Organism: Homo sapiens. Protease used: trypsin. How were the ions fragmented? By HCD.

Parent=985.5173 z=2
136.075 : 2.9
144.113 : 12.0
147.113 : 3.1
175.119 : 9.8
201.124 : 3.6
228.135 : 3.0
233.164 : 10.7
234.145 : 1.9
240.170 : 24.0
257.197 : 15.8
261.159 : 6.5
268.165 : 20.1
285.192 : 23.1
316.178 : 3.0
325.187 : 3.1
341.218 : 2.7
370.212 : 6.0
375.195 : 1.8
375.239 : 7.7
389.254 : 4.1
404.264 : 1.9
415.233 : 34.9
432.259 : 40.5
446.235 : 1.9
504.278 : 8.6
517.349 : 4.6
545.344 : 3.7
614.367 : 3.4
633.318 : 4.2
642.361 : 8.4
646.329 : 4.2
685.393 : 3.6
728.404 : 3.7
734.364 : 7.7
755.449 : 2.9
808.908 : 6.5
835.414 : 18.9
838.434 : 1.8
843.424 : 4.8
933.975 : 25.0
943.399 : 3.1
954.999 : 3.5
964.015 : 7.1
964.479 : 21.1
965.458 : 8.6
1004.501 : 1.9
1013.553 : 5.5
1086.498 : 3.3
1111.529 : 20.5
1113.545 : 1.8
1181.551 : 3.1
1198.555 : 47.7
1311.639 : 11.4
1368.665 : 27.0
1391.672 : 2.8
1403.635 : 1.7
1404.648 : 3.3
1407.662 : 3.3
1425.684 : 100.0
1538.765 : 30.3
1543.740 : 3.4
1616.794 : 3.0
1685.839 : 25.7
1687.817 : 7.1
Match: [+43.0058]-KLFIGGLSFETTEESLR
Est. probability: 98%
Theoretical neutral mass: 1969.0157 Da; Precursor mass error: +2.2 ppm; Measured neutral mass: 1969.020 Da; Residues the ladder does not order: K1-L2, F9-E10, S15-L16
Annotation:
mz,ion
175.119,y(1)
375.239,y(3)
504.278,y(4)
633.318,y(5)
734.364,y(6)
835.414,y(7)
1111.529,y(9)
1198.555,y(10)
1311.639,y(11)
1368.665,y(12)
1425.684,y(13)
1538.765,y(14)
1685.839,y(15)
843.424,y(15)^2
285.192,b(2)
432.259,b(3)
545.344,b(4)
1407.662,y(13)-H2O
268.165,b(2)-NH3
415.233,b(3)-NH3
642.361,b(6)-NH3
755.449,b(7)-NH3
144.113,a(1)
257.197,a(2)
404.264,a(3)
517.349,a(4)
201.124,internal LS
228.135,internal IGG
233.164,internal LF-CO
261.159,internal LF
341.218,internal IGGL